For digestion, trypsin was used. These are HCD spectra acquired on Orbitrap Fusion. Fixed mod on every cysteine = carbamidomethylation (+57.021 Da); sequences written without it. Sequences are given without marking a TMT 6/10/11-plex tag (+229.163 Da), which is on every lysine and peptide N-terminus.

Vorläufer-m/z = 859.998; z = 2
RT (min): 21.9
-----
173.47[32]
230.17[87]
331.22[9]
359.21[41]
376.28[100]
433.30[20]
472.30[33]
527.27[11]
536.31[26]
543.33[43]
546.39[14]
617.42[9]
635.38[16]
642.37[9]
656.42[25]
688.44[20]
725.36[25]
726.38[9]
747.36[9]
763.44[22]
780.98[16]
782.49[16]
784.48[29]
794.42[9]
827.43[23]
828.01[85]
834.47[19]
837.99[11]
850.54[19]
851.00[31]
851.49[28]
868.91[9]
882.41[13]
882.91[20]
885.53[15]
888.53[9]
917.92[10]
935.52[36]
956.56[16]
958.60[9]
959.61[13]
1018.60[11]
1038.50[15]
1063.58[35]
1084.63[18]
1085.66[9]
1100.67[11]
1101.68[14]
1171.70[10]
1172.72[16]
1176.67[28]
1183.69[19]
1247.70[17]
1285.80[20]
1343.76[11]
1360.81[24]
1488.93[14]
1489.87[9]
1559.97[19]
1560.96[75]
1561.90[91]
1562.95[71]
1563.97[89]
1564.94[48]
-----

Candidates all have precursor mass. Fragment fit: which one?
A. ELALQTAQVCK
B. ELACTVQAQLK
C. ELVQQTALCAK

Answer: A

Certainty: 99%
Fragment matches: y1 = 376.28, y2 = 536.31, y3 = 635.38, y4 = 763.44, y5 = 834.47, y6 = 935.52, y7 = 1063.58, y8 = 1176.67, y9 = 1247.70, y10 = 1360.81, b1 = 359.21, b2 = 472.30, b3 = 543.33, b4 = 656.42, b5 = 784.48, b6 = 885.53, b7 = 956.56, b8 = 1084.63, b9 = 1183.69, y10-17 = 1343.76, a1 = 331.22, prec-18(2+) = 851.00, prec-17(2+) = 851.49, intact tag = 230.17